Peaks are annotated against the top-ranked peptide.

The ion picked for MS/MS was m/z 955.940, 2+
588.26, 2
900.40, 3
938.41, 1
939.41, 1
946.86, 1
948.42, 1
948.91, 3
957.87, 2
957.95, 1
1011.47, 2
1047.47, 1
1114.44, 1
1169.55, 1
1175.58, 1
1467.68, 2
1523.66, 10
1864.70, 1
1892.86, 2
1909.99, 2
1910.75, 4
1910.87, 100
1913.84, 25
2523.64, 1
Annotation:
- y(8), 900.40
- b(8), 1011.47
- y(9), 1047.47
- y(10), 1175.58
- p, 1910.87
Proposed sequence: DITDQYKFPEGSPEER
Est. probability: 60%

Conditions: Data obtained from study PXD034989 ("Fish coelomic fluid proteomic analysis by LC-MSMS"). Digestion was done with trypsin. Instrument: timsTOF Pro.